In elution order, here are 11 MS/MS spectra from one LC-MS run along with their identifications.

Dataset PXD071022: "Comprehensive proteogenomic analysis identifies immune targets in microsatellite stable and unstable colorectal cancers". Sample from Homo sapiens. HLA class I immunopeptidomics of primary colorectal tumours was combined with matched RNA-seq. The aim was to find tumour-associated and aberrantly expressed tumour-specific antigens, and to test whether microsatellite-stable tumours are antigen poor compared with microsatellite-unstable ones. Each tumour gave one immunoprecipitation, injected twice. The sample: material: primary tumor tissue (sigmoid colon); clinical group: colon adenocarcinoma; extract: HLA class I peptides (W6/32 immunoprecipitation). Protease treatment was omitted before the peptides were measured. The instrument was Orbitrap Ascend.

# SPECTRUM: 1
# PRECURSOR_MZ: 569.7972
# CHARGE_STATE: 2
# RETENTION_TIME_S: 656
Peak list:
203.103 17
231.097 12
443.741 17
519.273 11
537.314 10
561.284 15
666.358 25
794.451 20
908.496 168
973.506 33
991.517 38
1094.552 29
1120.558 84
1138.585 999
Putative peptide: TENKERKSF (prob. 99%)
Elemental formula: C48H79N15O17; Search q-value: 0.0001
Ion assignments: 537.314 y4, 666.358 y5, 794.451 y6, 908.496 y7, 519.273 y8++, 231.097 b2, 443.741 b7++, 973.506 b8, 203.103 a2, 561.284 precursor-NH3++, 1138.585 precursor

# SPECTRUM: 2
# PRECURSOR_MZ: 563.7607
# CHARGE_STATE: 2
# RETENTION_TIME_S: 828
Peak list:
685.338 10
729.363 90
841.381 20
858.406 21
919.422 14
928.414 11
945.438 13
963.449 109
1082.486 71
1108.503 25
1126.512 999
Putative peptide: TARREDESY (prob. 90%)
Elemental formula: C45H71N15O19; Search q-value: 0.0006
Ion assignments: 729.363 b6, 858.406 b7, 945.438 b8, 841.381 b7-NH3, 928.414 b8-NH3, 1126.512 precursor

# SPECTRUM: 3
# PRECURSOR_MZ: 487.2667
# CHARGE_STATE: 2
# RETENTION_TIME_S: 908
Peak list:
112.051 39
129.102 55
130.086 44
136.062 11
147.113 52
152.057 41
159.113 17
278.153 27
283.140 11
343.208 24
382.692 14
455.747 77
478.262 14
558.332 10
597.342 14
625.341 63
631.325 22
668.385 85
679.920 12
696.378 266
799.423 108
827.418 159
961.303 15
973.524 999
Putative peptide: SVRPGGAAMK (prob. 90%)
Elemental formula: C40H72N14O12S; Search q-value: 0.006
Ion assignments: 147.113 y1, 278.153 y2, 631.325 y7, 343.208 b3, 625.341 b7, 696.378 b8, 827.418 b9, 129.102 y1-H2O, 130.086 y1-NH3, 159.113 a2, 597.342 a7, 668.385 a8, 799.423 a9, 478.262 precursor-H2O++, 973.524 precursor, 283.140 internal PGGA

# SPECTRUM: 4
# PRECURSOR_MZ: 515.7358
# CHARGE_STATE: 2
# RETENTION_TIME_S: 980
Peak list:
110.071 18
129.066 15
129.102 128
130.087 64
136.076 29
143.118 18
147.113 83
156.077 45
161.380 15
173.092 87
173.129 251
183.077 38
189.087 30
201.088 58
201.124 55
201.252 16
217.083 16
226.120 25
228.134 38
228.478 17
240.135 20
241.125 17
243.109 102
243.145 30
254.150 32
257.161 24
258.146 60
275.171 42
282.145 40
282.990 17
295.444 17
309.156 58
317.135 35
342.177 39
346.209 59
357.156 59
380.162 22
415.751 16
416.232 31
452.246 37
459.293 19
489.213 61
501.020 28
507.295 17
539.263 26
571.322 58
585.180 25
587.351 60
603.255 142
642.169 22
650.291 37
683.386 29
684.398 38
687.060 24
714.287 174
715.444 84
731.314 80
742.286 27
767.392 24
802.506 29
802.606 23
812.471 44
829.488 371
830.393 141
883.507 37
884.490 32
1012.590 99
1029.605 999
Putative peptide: EAVQNM(+15.99)VSH (prob. 99%)
Elemental formula: C41H67N13O16S; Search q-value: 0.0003
Ion assignments: 156.077 y1, 243.109 y2, 342.177 y3, 489.213 y4, 603.255 y5, 731.314 y6, 201.088 b2, 714.287 y6-NH3, 357.156 y6-H2O++, 183.077 b2-H2O, 282.145 b3-H2O, 173.092 a2, 110.071 Imm-H
Likely co-fragmented peptide: SLNKQIAQK (2+), giving 147.113 y1, 201.124 b2, 275.171 y2, 346.209 y3, 459.293 y4, 571.322 b5, 587.351 y5, 715.444 y6, 829.488 y7, 883.507 b8

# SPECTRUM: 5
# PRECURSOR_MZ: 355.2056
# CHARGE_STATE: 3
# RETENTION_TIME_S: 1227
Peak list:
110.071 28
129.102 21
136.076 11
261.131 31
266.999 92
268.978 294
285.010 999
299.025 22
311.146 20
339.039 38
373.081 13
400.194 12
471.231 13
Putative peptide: RQDAPHLVK (prob. 90%)
Elemental formula: C46H78N16O13; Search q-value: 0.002
Ion assignments: 400.194 b3, 471.231 b4, 129.102 y1-H2O, 110.071 Imm-H

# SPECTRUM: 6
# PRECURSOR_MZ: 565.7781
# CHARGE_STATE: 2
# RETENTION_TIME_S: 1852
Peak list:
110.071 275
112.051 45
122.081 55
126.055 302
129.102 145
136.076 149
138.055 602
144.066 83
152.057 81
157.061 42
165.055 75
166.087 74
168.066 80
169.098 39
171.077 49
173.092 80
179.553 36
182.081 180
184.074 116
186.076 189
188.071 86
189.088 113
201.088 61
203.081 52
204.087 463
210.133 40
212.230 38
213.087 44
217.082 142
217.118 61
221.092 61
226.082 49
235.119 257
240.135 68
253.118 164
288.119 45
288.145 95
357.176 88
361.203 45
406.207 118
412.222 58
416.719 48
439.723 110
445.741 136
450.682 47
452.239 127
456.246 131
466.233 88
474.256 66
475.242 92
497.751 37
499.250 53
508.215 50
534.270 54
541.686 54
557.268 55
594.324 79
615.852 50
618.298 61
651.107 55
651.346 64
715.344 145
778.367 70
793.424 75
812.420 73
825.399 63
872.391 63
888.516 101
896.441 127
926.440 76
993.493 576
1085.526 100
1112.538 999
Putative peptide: HPASDKIEAY (prob. 99%)
Elemental formula: C50H75N13O17; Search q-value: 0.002
Ion assignments: 182.081 y1, 253.118 y2, 825.399 y7, 896.441 y8, 993.493 y9, 235.119 b2, 508.215 b5, 439.723 b8++, 475.242 b9++, 288.145 b3-H2O, 618.298 b6-H2O, 466.233 b9-H2O++, 557.268 precursor-NH3++, 499.250 internal PASDK, 110.071 Imm-H, 136.076 Imm-Y

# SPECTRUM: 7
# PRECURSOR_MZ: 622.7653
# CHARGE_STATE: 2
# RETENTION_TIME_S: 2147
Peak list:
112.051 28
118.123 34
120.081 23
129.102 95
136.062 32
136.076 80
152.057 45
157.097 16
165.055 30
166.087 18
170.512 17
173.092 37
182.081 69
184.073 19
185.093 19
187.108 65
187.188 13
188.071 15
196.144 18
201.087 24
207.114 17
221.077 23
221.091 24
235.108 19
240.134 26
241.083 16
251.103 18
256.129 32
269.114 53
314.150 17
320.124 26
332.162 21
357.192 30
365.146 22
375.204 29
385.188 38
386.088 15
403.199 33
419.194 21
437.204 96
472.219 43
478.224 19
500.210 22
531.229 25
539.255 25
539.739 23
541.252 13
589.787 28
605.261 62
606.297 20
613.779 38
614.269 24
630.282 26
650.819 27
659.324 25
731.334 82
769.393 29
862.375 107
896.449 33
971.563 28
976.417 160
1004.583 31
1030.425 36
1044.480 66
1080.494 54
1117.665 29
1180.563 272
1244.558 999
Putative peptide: DVDRSGTMNSY (prob. 99%)
Elemental formula: C49H77N15O21S; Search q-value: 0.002
Ion assignments: 182.081 y1, 269.114 y2, 1030.425 y9, 630.282 b6, 731.334 b7, 862.375 b8, 976.417 b9, 251.103 y2-H2O, 365.146 y3-H2O, 187.108 a2, 136.076 Imm-Y

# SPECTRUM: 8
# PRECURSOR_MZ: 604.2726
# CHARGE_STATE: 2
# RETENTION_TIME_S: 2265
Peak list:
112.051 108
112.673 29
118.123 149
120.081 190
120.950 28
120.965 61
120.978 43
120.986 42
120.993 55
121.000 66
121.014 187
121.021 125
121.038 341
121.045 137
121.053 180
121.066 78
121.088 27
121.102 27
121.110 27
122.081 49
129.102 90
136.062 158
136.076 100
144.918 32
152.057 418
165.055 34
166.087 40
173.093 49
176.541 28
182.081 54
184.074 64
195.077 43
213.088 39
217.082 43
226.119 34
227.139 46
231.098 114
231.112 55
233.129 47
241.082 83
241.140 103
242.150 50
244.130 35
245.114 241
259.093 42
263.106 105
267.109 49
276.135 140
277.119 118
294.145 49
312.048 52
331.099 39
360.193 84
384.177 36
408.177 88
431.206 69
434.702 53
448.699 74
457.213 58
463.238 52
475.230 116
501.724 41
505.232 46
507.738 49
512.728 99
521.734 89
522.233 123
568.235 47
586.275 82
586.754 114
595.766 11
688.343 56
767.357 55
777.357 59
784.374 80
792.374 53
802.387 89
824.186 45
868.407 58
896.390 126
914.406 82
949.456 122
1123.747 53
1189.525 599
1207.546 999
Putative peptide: EEFNKEHQF (prob. 99%)
Elemental formula: C54H74N14O18; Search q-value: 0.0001
Ion assignments: 166.087 y1, 294.145 y2, 431.206 y3, 688.343 y5, 802.387 y6, 949.456 y7, 475.230 y7++, 259.093 b2, 914.406 b7, 521.734 b8++, 276.135 y2-H2O, 277.119 y2-NH3, 784.374 y6-H2O, 241.082 b2-H2O, 896.390 b7-H2O, 448.699 b7-H2O++, 512.728 b8-H2O++, 231.098 a2, 595.766 precursor-NH3++, 1207.546 precursor, 120.081 Imm-F

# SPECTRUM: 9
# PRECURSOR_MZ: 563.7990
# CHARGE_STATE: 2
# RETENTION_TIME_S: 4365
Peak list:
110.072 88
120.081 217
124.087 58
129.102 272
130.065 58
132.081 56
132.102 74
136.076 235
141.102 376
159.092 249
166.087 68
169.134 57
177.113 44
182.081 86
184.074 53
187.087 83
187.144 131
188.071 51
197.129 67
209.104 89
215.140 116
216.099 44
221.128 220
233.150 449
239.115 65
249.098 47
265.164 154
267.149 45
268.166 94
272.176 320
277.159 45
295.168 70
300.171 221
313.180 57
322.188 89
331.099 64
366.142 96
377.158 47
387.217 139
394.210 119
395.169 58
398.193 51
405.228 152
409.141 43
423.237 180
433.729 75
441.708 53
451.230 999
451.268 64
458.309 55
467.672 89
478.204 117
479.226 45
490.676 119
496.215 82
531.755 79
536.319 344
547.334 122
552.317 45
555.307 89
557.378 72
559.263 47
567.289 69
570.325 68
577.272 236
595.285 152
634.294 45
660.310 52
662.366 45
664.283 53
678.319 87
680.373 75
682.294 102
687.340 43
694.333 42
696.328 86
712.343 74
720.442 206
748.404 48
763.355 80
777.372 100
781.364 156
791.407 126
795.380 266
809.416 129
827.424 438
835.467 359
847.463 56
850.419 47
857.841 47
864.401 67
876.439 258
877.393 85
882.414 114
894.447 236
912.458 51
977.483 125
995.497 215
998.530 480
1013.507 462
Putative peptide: IWEQHTVTL (prob. 99%)
Elemental formula: C52H79N13O15; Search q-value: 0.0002
Ion assignments: 132.102 y1, 233.150 y2, 570.325 y5, 827.424 y7, 1013.507 y8, 300.171 b2, 694.333 b5, 795.380 b6, 398.193 b6++, 894.447 b7, 995.497 b8, 215.140 y2-H2O, 552.317 y5-H2O, 680.373 y6-H2O, 809.416 y7-H2O, 777.372 b6-H2O, 876.439 b7-H2O, 977.483 b8-H2O, 272.176 a2, 377.158 internal EQH-H2O, 395.169 internal EQH, 496.215 internal EQHT, 110.072 Imm-H, 159.092 Imm-W
Likely co-fragmented peptide: KYDYVGRLL (2+), giving 458.309 y4, 557.378 y5, 720.442 y6, 835.467 y7, 998.530 y8

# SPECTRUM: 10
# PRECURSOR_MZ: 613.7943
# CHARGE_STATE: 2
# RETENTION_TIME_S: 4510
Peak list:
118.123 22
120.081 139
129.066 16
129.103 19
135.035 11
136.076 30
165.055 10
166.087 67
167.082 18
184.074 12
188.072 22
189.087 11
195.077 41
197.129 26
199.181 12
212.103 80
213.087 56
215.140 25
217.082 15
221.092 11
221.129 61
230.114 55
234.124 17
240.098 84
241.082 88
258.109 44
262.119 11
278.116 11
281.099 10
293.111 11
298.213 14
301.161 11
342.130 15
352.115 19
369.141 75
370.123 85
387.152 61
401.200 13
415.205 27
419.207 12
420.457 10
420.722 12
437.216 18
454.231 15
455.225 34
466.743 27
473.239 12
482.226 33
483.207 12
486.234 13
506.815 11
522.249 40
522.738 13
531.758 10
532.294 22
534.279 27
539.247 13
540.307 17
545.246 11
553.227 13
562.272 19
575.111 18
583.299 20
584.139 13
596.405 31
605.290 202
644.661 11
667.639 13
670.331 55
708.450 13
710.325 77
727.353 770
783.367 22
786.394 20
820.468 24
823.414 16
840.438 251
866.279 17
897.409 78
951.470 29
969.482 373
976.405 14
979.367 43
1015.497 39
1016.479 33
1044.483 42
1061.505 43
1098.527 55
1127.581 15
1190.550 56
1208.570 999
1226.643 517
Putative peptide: QEEIGSRNFF (prob. 99%)
Elemental formula: C54H79N15O18; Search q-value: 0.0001
Ion assignments: 166.087 y1, 583.299 y4, 670.331 y5, 727.353 y6, 840.438 y7, 420.722 y7++, 969.482 y8, 1098.527 y9, 258.109 b2, 387.152 b3, 1061.505 b9, 710.325 y6-NH3, 823.414 y7-NH3, 951.470 y8-H2O, 240.098 b2-H2O, 241.082 b2-NH3, 369.141 b3-H2O, 370.123 b3-NH3, 482.226 b4-H2O, 483.207 b4-NH3, 539.247 b5-H2O, 783.367 b7-NH3, 897.409 b8-NH3, 1044.483 b9-NH3, 522.249 b9-H2O++, 522.738 b9-NH3++, 230.114 a2, 234.124 internal NF-CO, 262.119 internal NF, 301.161 internal GSR, 415.205 internal GSRN, 120.081 Imm-F

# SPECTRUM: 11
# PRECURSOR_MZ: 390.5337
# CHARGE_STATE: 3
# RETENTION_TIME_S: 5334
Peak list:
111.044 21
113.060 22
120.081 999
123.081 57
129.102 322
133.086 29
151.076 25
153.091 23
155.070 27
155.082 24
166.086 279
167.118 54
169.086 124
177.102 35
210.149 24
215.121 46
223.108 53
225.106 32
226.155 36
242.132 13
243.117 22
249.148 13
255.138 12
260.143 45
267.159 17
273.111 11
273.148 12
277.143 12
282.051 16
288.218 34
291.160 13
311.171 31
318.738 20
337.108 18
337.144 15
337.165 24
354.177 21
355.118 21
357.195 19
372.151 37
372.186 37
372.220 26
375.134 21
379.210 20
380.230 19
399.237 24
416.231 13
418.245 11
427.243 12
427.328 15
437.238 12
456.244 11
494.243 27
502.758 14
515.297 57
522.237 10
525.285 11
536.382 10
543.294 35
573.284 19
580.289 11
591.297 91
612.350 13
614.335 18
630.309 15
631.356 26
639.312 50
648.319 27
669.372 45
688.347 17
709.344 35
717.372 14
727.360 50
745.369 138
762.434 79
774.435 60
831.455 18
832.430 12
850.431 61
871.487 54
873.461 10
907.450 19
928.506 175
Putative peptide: KMPKFSMPGF (prob. 99%)
Elemental formula: C55H84N12O12S2; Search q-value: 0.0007
Ion assignments: 166.086 y1, 223.108 y2, 260.143 b2, 357.195 b3, 850.431 b7, 502.758 b9++, 242.132 b2-H2O, 243.117 b2-NH3, 832.430 b7-H2O, 494.243 b9-NH3++, 591.297 internal PKFSM, 688.347 internal PKFSMP, 120.081 Imm-F